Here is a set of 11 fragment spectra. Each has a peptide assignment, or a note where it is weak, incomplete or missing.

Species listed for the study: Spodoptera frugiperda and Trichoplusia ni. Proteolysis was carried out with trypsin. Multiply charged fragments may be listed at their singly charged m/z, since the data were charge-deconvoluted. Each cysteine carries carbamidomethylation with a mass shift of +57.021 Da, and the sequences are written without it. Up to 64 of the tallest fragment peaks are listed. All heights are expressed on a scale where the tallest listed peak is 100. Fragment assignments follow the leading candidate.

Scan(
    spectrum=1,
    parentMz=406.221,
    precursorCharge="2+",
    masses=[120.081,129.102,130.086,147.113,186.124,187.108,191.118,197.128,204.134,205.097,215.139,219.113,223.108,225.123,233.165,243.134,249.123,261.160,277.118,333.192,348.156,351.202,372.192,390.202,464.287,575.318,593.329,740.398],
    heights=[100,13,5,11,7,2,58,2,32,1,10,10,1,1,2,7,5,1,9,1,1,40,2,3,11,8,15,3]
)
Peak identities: 120.081 [F immonium], 191.118 [a2+], 351.202 [y3+], 204.134 [y2+], 593.329 [y5+], 129.102 [y1-H2O+], 464.287 [y4+], 147.113 [y1+], 219.113 [b2+], 215.139 [int(EI-CO)], 277.118 [int(FE)], 575.318 [y5-H2O+], 186.124 [y2-H2O+], 243.134 [int(EI)], 249.123 [int(FE-CO)], 130.086 [y1-NH3+], 740.398 [y6+], 390.202 [int(FEI)], 233.165 [int(IF-CO)], 372.192 [int(FEI-H2O)], 187.108 [y2-NH3+], 225.123 [int(EI-H2O)], 205.097 [int(FG)], 261.160 [int(IF)], 348.156 [b3+], 333.192 [y3-H2O+]
Peptide: AFEIFGK
ID confidence: fairly confident, 95%
Modified residues: none

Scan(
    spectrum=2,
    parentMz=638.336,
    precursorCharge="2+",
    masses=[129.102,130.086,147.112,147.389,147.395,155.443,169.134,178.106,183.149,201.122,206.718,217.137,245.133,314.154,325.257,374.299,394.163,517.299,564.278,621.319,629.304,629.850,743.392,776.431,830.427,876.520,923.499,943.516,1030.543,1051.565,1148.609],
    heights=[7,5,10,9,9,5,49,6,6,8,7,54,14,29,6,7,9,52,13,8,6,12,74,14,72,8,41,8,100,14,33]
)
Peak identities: no assignments
Peptide: no reliable match

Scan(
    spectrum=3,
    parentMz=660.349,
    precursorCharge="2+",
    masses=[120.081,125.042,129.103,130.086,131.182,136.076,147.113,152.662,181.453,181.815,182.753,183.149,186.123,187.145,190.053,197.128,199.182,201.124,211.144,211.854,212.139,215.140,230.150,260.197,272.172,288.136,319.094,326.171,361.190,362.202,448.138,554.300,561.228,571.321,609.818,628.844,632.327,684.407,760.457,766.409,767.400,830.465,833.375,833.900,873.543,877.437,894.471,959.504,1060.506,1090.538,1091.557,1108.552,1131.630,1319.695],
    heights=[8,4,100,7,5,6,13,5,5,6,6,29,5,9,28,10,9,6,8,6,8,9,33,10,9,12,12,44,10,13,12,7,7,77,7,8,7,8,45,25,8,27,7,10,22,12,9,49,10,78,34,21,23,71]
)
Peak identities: no assignments
Peptide: not identified

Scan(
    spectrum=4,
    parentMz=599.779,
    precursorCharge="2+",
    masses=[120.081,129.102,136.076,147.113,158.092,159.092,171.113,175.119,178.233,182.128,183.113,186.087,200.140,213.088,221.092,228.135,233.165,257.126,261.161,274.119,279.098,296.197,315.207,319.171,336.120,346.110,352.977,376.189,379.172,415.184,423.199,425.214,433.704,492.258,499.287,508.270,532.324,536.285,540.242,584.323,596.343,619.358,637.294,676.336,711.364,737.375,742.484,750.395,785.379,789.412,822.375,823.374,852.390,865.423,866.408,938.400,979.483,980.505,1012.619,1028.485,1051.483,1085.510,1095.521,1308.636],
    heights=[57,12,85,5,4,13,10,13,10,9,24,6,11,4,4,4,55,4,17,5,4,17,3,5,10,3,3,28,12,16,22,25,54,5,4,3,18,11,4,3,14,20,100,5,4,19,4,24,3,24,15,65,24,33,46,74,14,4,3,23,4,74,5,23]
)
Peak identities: 637.294 [y5+], 136.076 [Y immonium], 938.400 [y7+], 823.374 [y6+], 120.081 [F immonium], 233.165 [a2+], 376.189 [b3+], 425.214 [y3+], 261.161 [b2+], 175.119 [y1+], 159.092 [W immonium], 158.092 [y1-NH3+], 1051.483 [y8+], 279.098 [int(DY)], 213.088 [int(PD)], 540.242 [y4+]
Peptide: FLDWPDYSR
ID confidence: confident, 98%
Modified residues: none

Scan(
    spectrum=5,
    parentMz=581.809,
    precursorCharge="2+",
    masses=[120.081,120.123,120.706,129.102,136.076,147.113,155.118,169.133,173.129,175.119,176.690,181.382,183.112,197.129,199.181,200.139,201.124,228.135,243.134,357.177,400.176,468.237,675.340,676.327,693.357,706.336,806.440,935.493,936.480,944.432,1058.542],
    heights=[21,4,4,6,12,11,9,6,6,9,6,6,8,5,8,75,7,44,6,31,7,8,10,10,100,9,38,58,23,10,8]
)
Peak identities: 693.357 [y6+], 200.139 [a2+], 935.493 [y8+], 228.135 [b2+], 806.440 [y7+], 357.177 [b3+], 120.081 [F immonium], 147.113 [y1+], 675.340 [y6-H2O+], 676.327 [y6-NH3+], 243.134 [int(LE)], 129.102 [y1-H2O+]
Peptide: NLELPTNSFK
ID confidence: fairly confident, 85%
Modified residues: none

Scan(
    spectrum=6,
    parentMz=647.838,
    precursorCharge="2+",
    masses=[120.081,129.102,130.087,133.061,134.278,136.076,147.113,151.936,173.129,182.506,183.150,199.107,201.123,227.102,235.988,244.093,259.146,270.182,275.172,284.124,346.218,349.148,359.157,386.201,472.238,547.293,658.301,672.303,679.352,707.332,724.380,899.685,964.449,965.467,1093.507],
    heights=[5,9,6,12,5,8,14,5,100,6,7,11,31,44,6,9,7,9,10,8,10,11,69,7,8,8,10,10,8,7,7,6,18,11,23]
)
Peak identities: no assignments
Peptide: not identified

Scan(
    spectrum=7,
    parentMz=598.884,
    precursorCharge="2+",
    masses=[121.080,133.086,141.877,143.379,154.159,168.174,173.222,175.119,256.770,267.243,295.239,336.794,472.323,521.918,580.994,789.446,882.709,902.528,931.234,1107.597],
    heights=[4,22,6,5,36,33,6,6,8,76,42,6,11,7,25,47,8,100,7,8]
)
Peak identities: no assignments
Peptide: no peptide assigned

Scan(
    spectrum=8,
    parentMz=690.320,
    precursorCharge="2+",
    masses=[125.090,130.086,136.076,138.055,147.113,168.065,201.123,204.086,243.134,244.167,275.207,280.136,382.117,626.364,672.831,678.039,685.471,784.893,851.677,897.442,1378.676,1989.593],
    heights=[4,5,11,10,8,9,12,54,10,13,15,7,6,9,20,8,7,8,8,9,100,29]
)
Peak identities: no assignments
Peptide: not identified

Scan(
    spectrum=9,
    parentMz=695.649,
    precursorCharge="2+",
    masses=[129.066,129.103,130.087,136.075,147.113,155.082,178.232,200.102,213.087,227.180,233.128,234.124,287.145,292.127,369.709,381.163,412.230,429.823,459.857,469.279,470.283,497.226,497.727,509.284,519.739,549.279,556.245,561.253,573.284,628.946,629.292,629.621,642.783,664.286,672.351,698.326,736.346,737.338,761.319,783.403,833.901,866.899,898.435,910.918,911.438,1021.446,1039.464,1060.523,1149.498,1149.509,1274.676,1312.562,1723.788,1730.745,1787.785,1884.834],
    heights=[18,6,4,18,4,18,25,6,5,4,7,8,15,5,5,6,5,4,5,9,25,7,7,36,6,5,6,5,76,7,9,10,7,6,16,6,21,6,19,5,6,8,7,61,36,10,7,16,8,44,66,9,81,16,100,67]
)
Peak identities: no assignments
Peptide: unidentified

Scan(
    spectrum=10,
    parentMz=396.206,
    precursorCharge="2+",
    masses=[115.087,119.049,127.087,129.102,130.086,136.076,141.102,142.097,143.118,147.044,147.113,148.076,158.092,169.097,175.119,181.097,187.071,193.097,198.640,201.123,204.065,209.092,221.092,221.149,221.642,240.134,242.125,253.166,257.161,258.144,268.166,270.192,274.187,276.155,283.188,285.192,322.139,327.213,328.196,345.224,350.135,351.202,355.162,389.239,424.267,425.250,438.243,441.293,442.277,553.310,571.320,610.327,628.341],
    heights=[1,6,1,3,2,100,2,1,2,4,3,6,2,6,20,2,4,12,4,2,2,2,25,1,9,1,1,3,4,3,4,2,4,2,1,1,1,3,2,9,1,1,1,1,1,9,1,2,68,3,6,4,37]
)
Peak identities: 136.076 [Y immonium], 442.277 [y4+], 628.341 [y6+], 221.092 [b2+], 175.119 [y1+], 193.097 [a2+], 425.250 [y4-NH3+], 221.642 [y4++], 345.224 [y3+], 571.320 [y5+], 169.097 [int(PA)], 610.327 [y6-H2O+], 257.161 [y2-NH3+], 274.187 [y2+], 268.166 [int(PAV)], 187.071 [int(GE)], 553.310 [y5-H2O+], 327.213 [y3-H2O+], 141.102 [int(PA-CO)], 158.092 [y1-NH3+], 328.196 [y3-NH3+], 350.135 [b3+], 424.267 [y4-H2O+], 355.162 [int(GEPA)], 322.139 [a3+]
Peptide: YGEPAVR
ID confidence: fairly confident, 95%
Modified residues: none

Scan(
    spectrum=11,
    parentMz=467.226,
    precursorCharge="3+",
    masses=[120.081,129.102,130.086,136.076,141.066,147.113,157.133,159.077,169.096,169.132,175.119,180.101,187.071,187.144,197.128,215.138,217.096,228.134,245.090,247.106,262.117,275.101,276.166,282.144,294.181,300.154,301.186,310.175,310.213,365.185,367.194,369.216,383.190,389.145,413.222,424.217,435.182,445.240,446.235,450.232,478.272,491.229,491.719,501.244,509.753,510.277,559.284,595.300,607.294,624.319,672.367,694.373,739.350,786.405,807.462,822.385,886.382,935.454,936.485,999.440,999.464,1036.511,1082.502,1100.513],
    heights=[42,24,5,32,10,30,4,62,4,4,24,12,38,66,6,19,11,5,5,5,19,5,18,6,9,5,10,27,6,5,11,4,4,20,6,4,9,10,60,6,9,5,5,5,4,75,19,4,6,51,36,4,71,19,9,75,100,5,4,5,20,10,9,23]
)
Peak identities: 886.382 [y7+], 822.385 [y7-CH4SO+], 510.277 [y4+], 739.350 [y6+], 187.144 [int(LT-CO)], 159.077 [a2+], 624.319 [y5+], 187.071 [b2+], 175.119 [y1+], 1100.513 [y9+], 999.464 [y8+], 215.138 [int(LT)], 276.166 [y2+], 1036.511 [y9-CH4SO+], 435.182 [y7-NH3++], 1082.502 [y9-H2O+], 282.144 [b3-H2O+], 197.128 [int(LT-H2O)], 413.222 [y3+], 300.154 [b3+], 491.719 [y8-NH3++], 491.229 [y8-H2O++], 383.190 [b4-H2O+]
Peptide: DALTLM[Oxidation]DNPHTR
ID confidence: confident, 99%
Modified residues: oxidation on M6